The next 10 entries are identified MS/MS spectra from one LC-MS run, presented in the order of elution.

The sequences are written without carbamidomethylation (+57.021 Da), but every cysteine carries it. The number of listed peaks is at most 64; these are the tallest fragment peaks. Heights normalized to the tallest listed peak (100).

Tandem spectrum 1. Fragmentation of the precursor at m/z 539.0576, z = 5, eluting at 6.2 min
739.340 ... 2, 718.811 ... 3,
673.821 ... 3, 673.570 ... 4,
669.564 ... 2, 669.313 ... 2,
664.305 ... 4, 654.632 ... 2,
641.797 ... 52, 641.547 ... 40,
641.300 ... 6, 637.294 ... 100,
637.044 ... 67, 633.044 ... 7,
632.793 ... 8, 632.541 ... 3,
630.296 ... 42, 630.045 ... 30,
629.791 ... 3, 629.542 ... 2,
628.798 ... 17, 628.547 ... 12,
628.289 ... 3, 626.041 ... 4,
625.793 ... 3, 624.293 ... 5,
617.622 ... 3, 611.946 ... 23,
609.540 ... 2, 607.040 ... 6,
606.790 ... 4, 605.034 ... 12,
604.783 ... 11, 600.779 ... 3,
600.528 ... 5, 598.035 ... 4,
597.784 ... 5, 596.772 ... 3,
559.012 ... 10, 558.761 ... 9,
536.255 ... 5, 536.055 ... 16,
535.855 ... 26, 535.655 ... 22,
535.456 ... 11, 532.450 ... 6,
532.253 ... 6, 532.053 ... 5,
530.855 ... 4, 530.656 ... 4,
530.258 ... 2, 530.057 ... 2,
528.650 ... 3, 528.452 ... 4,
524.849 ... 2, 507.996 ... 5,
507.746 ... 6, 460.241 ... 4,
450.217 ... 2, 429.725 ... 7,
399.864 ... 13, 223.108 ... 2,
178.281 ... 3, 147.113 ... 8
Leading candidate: YSQREQERDRQQNDQNRPSEK
Chance of being right: 90%
Calculated mass: 2690.2505 Da | Mass error: +0.4 ppm | Bonds covered: 7 of 20 | Order not fixed by the main ion series: Y1-E5, Q6-D9, Q11-D14, N16-R17, P18-E20
Matched peaks:
y1	147.113
a2	223.108
y7++	429.725
b10+++	450.217
y4	460.241
b8-H2O++	530.258
parent-H2O^5	535.456
parent-NH3^5	535.655
parent-NH3^5 isotope	535.855
parent-NH3^5 2nd isotope	536.055
parent-NH3^5 3rd isotope	536.255
b9++	596.772
b14+++	611.946
b15+++	654.632
b5	664.305
parent++++	673.570
parent++++ isotope	673.821

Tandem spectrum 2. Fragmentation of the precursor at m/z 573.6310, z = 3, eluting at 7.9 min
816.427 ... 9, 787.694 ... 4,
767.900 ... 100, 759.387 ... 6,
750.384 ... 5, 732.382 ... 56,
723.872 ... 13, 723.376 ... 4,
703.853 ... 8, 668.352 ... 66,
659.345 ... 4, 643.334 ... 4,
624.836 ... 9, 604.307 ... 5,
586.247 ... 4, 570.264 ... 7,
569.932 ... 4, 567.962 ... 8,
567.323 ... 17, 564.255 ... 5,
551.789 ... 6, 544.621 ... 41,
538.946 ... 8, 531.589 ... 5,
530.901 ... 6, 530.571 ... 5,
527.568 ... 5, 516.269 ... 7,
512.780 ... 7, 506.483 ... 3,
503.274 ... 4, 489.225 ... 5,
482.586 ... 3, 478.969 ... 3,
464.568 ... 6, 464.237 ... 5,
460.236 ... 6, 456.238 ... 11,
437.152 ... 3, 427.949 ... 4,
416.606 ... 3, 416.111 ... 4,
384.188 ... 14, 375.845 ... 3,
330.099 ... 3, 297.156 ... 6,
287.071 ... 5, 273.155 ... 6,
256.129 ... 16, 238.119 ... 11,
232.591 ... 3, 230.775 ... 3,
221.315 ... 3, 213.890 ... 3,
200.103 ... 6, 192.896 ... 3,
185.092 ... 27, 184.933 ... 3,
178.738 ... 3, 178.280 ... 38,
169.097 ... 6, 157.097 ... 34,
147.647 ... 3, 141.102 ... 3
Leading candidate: SPAQSDSTTQRRTVGK
Chance of being right: 90%
Calculated mass: 1717.8707 Da | Mass error: +0.3 ppm | Bonds covered: 6 of 15 | Order not fixed by the main ion series: S7-K16
Matched peaks:
PA-CO internal	141.102
a2	157.097
PA internal	169.097
b2	185.092
AQ internal	200.103
b3-H2O	238.119
b3	256.129
PAQ internal	297.156
b4	384.188
y15+++	544.621
y10++	567.323
b6	586.247
y11++	624.836
y12-H2O++	659.345
y12++	668.352
y13-H2O++	723.376
y13-NH3++	723.872
y13++	732.382
y14-NH3++	759.387
y14++	767.900
y15++	816.427

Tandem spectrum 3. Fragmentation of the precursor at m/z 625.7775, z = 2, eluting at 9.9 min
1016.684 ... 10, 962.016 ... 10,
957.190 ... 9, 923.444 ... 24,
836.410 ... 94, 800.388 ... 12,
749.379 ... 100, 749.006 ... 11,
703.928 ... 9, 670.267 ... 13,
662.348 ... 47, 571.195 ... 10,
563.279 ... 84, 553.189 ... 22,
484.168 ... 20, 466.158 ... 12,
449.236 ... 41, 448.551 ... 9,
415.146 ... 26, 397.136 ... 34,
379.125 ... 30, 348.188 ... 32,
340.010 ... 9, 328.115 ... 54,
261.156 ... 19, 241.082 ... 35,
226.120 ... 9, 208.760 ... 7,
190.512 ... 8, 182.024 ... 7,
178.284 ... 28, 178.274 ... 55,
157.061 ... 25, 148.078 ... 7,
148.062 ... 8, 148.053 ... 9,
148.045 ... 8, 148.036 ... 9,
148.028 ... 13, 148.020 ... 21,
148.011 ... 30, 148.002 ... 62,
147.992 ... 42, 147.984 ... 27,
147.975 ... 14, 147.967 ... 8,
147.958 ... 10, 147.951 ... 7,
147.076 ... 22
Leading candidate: [Gln->pyro-Glu]-QESSSSVNTSNK
Chance of being right: 99%
Calculated mass: 1249.5422 Da | Mass error: -1.4 ppm | Bonds covered: 9 of 11 | Order not fixed by the main ion series: Q1-E2, N11-K12
Matched peaks:
b2	241.082
y2	261.156
b3	328.115
y3	348.188
b4-H2O	397.136
b4	415.146
y4	449.236
b5-H2O	484.168
y5	563.279
b6-H2O	571.195
y6	662.348
b7-H2O	670.267
y7	749.379
y8	836.410
y9	923.444

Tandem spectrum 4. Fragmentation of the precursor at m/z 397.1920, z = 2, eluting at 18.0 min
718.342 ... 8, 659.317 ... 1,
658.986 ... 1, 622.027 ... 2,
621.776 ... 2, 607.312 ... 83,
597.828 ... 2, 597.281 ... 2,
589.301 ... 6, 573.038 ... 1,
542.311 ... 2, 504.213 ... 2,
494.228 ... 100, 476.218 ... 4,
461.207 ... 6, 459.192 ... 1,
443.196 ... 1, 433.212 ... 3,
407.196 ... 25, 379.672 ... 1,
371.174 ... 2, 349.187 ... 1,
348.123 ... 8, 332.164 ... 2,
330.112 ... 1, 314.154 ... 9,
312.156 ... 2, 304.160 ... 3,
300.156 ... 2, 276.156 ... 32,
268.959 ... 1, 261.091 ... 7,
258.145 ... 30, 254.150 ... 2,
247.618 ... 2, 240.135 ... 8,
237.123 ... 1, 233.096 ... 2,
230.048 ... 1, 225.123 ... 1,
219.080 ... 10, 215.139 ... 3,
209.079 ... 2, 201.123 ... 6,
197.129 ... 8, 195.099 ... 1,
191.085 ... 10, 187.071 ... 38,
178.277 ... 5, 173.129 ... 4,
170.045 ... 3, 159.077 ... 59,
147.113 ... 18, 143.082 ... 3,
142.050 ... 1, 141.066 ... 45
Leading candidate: GEISMEK
Chance of being right: 98%
Calculated mass: 792.3688 Da | Mass error: +0.9 ppm | Bonds covered: 5 of 6 | Order not fixed by the main ion series: G1-E2
Matched peaks:
y1	147.113
a2	159.077
IS-CO internal	173.129
b2	187.071
SM-CO internal	191.085
IS internal	201.123
SM internal	219.080
ME-CO internal	233.096
y4++	247.618
y2-H2O	258.145
ME internal	261.091
y2	276.156
b3	300.156
y5++	304.160
ISM-H2O internal	314.154
SME-H2O internal	330.112
ISM internal	332.164
SME internal	348.123
y3	407.196
EISM internal	461.207
y4-H2O	476.218
y4	494.228
y5-H2O	589.301
y5	607.312
y6-H2O	718.342

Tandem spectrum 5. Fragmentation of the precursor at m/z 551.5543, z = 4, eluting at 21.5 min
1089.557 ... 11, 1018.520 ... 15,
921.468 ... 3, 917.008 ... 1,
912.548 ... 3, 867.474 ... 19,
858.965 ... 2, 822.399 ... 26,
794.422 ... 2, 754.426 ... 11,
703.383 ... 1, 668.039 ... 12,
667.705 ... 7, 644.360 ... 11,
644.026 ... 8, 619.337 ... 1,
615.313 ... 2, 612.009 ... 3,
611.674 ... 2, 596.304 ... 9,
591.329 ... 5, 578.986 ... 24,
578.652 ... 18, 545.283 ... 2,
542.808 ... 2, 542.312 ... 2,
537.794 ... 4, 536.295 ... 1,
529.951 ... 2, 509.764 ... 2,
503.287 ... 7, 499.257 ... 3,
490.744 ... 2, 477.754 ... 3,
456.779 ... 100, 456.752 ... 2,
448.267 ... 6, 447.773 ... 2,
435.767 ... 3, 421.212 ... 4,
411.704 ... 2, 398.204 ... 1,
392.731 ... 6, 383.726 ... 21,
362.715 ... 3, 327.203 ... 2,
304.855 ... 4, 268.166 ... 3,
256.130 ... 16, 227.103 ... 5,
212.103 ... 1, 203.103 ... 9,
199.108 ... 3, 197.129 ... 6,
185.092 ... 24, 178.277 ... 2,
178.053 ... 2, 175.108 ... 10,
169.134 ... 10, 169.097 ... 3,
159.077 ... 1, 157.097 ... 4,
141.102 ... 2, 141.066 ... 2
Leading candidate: TTAPVPEPTKPGDPREARRK
Chance of being right: 90%
Calculated mass: 2202.1869 Da | Mass error: +0.5 ppm | Bonds covered: 7 of 19 | Order not fixed by the main ion series: P6-E7, P8-K10, P11-D13, P14-K20
Matched peaks:
AP-CO internal	141.102
AP internal	169.097
PV-CO internal	169.134
a2	175.108
b2-H2O	185.092
PV internal	197.129
PT internal	199.108
b2	203.103
PE internal	227.103
b3-H2O	256.130
APV internal	268.166
y7+++	304.855
PTK internal	327.203
KPGD internal	398.204
y7-H2O++	447.773
y7-NH3++	448.267
y7++	456.779
y13+++	503.287
y15+++	578.652
y15+++ isotope	578.986
y10++	591.329
PTKPGD internal	596.304
y16+++	611.674
y16+++ isotope	612.009
y17+++	644.026
y17+++ isotope	644.360
y18+++	667.705
y18+++ isotope	668.039
y13++	754.426
y15-NH3++	858.965
y15++	867.474
y7	912.548
y16++	917.008

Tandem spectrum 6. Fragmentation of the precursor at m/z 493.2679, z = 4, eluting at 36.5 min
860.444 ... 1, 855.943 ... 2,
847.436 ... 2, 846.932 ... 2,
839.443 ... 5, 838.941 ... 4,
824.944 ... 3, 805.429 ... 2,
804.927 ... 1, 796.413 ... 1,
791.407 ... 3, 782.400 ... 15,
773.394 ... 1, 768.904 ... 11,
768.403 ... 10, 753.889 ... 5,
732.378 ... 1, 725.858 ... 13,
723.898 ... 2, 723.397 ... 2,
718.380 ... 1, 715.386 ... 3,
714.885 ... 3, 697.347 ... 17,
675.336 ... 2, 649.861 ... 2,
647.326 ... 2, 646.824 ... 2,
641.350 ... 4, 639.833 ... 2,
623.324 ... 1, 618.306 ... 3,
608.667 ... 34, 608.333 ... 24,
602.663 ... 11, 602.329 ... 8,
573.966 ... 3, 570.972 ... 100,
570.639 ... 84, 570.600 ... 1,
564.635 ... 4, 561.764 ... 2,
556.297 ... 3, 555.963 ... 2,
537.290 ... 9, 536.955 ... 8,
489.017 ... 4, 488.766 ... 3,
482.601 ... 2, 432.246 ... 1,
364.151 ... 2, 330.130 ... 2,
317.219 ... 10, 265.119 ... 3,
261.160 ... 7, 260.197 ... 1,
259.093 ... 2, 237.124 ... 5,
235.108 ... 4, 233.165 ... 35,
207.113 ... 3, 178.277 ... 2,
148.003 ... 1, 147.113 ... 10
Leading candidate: FLTYFPGRRISAEDGLK
Chance of being right: 99%
Calculated mass: 1969.0421 Da | Mass error: +0.2 ppm | Bonds covered: 9 of 16 | Order not fixed by the main ion series: P6-E13
Matched peaks:
y1	147.113
a2	233.165
TY-CO internal	237.124
y2	260.197
b2	261.160
TY internal	265.119
y3	317.219
y4	432.246
y13+++	482.601
parent-H2O++++	488.766
parent-NH3++++	489.017
y14+++	536.955
y14+++ isotope	537.290
y15+++	570.639
y15+++ isotope	570.972
y16+++	608.333
y16+++ isotope	608.667
y12-NH3++	641.350
y12++	649.861
y13-NH3++	714.885
y13-NH3++ isotope	715.386
y13++	723.397
y13++ isotope	723.898
y14-NH3++	796.413
y14++	804.927
y14++ isotope	805.429
b15-H2O++	846.932
b15-H2O++ isotope	847.436

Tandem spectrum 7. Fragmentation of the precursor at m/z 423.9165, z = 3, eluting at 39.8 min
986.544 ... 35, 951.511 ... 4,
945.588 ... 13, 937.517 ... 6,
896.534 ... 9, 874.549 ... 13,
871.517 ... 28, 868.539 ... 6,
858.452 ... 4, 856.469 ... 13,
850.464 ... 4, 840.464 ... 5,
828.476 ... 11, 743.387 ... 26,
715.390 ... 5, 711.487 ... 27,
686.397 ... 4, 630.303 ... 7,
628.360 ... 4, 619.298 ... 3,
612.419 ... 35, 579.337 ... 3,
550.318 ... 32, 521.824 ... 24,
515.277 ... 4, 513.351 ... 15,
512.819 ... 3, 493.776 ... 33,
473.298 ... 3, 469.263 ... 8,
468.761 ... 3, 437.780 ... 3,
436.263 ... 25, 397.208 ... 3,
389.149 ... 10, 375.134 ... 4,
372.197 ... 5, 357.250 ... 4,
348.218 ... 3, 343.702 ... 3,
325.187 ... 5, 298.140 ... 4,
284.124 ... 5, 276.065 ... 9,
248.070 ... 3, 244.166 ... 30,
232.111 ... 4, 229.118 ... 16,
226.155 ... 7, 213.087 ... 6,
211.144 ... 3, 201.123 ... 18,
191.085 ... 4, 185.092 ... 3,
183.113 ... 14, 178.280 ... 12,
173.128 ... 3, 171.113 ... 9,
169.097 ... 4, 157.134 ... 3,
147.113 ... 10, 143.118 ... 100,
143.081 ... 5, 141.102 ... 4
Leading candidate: GIIDCVVRIPK
Chance of being right: 99%
Calculated mass: 1268.7275 Da | Mass error: +0.2 ppm | Bonds covered: 9 of 10 | Order not fixed by the main ion series: G1-I2
Matched peaks:
a2	143.118
y1	147.113
b2	171.113
ID-CO internal	201.123
IP internal	211.144
y2-H2O	226.155
ID internal	229.118
y2	244.166
DC-CO internal	248.070
DC internal	276.065
y3	357.250
DCV internal	375.134
IDC internal	389.149
y7++	436.263
y8++	493.776
y4	513.351
CVVR internal	515.277
y9++	550.318
y5	612.419
y6	711.487
y7	871.517
y8	986.544

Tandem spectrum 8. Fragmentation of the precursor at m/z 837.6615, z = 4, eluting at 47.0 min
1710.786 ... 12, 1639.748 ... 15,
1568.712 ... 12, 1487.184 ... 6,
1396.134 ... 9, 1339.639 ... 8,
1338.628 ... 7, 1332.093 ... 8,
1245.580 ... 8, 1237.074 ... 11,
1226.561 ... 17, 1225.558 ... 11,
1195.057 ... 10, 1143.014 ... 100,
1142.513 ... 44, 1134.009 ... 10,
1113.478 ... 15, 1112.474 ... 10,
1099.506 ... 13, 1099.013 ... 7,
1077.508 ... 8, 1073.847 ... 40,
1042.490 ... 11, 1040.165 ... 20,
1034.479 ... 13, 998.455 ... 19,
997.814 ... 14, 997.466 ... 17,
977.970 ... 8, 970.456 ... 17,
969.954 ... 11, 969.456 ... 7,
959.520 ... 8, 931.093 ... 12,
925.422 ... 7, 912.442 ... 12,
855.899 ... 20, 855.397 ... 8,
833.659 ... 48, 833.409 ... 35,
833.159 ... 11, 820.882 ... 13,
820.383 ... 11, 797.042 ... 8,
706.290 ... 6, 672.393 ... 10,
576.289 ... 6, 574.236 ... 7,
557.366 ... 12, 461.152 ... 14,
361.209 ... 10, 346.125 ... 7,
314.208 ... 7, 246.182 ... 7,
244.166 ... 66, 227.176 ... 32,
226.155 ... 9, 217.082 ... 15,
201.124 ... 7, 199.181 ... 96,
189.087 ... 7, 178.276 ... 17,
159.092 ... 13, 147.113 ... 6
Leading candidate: KTEVSRYESALENFSRASMSDTWDLSLPK
Chance of being right: 90%
Calculated mass: 3346.6140 Da | Mass error: +0.9 ppm | Bonds covered: 11 of 28 | Order not fixed by the main ion series: E3-A10, N13-D21, L25-L27
Matched peaks:
y1	147.113
immonium W	159.092
y2-H2O	226.155
y2	244.166
LSL internal	314.208
y5	557.366
b10++	576.289
y6	672.393
b21+++	797.042
parent-H2O++++	833.159
parent-NH3++++	833.409
parent-NH3++++ isotope	833.659
y16-NH3++	912.442
b24+++	931.093
y8	959.520
y17-NH3++	969.456
y17-NH3++ isotope	969.954
y17-NH3++ 2nd isotope	970.456
y17++	977.970
y27+++	1040.165
y18++	1042.490
y28+++	1073.847
b21++	1195.057
b22-NH3++	1237.074
b22++	1245.580
b23++	1338.628
b24++	1396.134
b26-H2O++	1487.184

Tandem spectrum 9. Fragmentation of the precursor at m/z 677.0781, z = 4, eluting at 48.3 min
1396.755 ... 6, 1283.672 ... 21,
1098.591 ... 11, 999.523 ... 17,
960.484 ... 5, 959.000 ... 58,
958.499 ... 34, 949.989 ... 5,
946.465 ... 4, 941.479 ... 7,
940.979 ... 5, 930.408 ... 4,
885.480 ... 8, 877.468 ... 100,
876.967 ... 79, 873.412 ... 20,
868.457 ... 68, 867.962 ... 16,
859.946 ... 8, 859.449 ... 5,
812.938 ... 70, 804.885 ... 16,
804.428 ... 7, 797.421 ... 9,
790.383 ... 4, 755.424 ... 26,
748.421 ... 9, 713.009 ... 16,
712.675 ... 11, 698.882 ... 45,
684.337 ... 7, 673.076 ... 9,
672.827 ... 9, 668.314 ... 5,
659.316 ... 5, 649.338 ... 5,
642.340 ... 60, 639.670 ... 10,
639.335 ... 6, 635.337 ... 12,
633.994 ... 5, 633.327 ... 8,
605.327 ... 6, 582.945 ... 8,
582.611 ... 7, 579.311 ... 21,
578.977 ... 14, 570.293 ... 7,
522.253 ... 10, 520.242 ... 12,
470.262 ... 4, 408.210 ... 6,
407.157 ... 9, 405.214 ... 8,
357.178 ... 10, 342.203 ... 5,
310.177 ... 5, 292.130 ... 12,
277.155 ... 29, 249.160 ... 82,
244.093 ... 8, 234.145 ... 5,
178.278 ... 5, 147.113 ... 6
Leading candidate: [Gln->pyro-Glu]-QARNSQFDFLRFDHYLNPYYK
Chance of being right: 90%
Calculated mass: 2704.2823 Da | Mass error: +0.4 ppm | Bonds covered: 9 of 20 | Order not fixed by the main ion series: Q1-Q6, F7-D8, F9-D13, P18-Y19
Matched peaks:
y1	147.113
y2	310.177
y4	570.293
b14+++	582.611
b14+++ isotope	582.945
b6	668.314
parent-NH3++++	672.827
parent-NH3++++ isotope	673.076
y5	684.337
b17+++	712.675
b17+++ isotope	713.009
y6	797.421
b13++	804.885
b14++	873.412
b8	930.408
y7	960.484
Likely co-fragmented peptide: IYQDLLGQVNHLLNSSSK, 3+, precursor 677.03. Ions: y2 234.145, b2 277.155, b3 405.214, y4 408.210, b4 520.242, y5 522.253, b5 633.327, y6 635.337, y7 748.421, y8 885.480, y9 999.523, y10 1098.591, y12 1283.672, y13 1396.755

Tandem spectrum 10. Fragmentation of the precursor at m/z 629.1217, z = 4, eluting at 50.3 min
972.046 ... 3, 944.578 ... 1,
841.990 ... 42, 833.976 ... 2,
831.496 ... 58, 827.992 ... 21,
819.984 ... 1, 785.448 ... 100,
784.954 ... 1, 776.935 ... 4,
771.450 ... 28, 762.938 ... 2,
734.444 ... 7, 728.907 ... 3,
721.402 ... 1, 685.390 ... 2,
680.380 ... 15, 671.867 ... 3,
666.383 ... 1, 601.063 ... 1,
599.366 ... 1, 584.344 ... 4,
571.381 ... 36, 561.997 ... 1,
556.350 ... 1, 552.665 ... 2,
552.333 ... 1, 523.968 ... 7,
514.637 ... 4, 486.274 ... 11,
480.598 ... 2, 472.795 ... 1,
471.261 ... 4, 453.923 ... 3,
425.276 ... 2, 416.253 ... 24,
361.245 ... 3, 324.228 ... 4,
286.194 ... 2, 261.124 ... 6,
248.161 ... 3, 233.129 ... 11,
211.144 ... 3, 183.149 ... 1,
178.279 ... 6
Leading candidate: KEDIFRRFPVAPLIPYPLITK
Chance of being right: 90%
Calculated mass: 2512.4570 Da | Mass error: +0.3 ppm | Bonds covered: 8 of 20 | Order not fixed by the main ion series: K1-A11, P17-L18, T20-K21
Matched peaks:
PL-CO internal	183.149
PL internal	211.144
PY-CO internal	233.129
y2	248.161
PY internal	261.124
y5++	286.194
PLI internal	324.228
y3	361.245
y7++	416.253
PLIT internal	425.276
b11+++	453.923
IPYP internal	471.261
y8++	472.795
b12+++	486.274
b13+++	523.968
y5	571.381
PLIPY internal	584.344
b11-NH3++	671.867
b11++	680.380
PYPLIT internal	685.390
b12++	728.907
y6	734.444
b13-NH3++	776.935
b13++	785.448
y7	831.496
b14++	841.990
y8	944.578
b16++	972.046

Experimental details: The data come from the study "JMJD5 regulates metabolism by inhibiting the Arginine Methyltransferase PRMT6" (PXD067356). The study's record names Homo sapiens and Mus musculus. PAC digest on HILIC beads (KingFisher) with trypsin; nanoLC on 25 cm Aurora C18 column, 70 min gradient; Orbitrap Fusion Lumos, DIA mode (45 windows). Experimental condition: genotype: JMJD5 wild type. The protein sample was treated with trypsin for digestion. Instrument = Orbitrap Fusion Lumos; fragmentation = HCD.